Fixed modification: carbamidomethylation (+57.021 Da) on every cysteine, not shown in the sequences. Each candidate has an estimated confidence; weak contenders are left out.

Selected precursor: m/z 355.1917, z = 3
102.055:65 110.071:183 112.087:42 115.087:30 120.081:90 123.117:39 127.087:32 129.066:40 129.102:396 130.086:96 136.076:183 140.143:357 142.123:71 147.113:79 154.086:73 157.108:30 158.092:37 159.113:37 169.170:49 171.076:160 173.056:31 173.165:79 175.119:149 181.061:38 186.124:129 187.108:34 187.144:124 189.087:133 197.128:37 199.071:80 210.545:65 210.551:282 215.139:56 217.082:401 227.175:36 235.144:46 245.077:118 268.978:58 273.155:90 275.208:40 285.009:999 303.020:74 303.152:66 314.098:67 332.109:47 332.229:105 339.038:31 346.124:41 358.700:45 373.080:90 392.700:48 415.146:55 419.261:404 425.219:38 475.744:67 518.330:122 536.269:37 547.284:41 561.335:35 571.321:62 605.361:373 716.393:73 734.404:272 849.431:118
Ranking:
1) ITDESVSGKK: very strong
Modifications: none | Formula: C44H78N12O18 | Share of listed intensity explained: 37% | Taxon: Gallus gallus | Neutral mass: 1062.553 Da | Order not shown by the fragments: none
Identified fragments: 147.11 y1, 275.21 y2, 332.23 y3, 419.26 y4, 518.33 y5, 605.36 y6, 734.40 y7, 849.43 y8, 425.22 y8++, 475.74 y9++, 215.14 b2, 129.10 y1-H2O, 130.09 y1-NH3, 716.39 y7-H2O, 358.70 y7-H2O++, 197.13 b2-H2O, 187.14 a2, 273.16 SGK internal, 314.10 DES-H2O internal, 332.11 DES internal, 346.12 TDE internal, 102.06 imm(E)

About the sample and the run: A palaeoproteomic workflow was tested on laboratory paint reconstructions (mock-ups with egg or animal glue binders and various pigments, sampled as large and small samples) and then applied to micro-samples from a 15th-century panel painting to identify proteinaceous binders and their species of origin. This run is the large sample from paint mock-up C. Sample conditions: material: paint reconstruction (mock-up). The peptides come from proteins digested with trypsin. Peptides were fragmented with HCD.